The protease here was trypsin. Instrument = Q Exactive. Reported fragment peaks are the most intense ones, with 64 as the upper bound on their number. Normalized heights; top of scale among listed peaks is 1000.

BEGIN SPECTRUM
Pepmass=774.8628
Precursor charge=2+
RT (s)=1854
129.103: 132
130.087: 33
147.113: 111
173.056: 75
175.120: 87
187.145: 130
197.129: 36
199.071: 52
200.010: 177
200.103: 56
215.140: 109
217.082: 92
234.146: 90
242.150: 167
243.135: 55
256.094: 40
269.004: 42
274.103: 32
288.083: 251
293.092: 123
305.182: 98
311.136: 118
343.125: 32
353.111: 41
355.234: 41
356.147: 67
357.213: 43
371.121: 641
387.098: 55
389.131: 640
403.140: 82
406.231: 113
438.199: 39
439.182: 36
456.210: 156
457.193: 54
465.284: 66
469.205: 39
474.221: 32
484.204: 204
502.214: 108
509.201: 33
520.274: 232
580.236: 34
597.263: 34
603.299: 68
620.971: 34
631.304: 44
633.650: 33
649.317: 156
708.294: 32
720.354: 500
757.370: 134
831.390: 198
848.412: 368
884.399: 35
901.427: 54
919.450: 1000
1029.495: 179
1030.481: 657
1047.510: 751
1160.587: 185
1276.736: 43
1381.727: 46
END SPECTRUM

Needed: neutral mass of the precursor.
Using (m/z − 1.00728) × 2, the mass is 1547.711 Da.

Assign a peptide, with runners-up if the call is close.
DGDTIQAQAENTASK
How sure: 99%
Competing matches: nothing close

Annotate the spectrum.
{"y9": 919.45, "y10": 1047.51, "y10-NH3": 1030.48, "b4-H2O": 371.12, "b4": 389.13, "y7": 720.35, "y8": 848.41, "b3": 288.08, "y5": 520.27, "b5-H2O": 484.20, "y8-NH3": 831.39, "y11": 1160.59, "y10-H2O": 1029.50, "internal-IQ": 242.15, "y6": 649.32, "y1-H2O": 129.10, "internal-TI-CO": 187.15, "y4": 406.23, "y1": 147.11, "internal-TI": 215.14, "b5": 502.21, "y3": 305.18, "internal-DT": 217.08, "y2": 234.15, "b2": 173.06, "internal-QA": 200.10, "internal-DT-H2O": 199.07, "y6-H2O": 631.30, "internal-GDT-H2O": 256.09, "internal-TI-H2O": 197.13, "y1-NH3": 130.09, "a5": 474.22, "internal-GDT": 274.10}

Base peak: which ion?
The ion y9 accounts for m/z 919.450: the last 9 residues (AQAENTASK), charge 1+.

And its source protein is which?
Nuclease SbcCD subunit C (sbcC, A0AAE6M7S3, Treponema phagedenis), residues 813 to 827.

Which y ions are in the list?
y1, y2, y3, y4, y5, y6, y7, y8, y9, y10 and y11.

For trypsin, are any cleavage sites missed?
None were missed.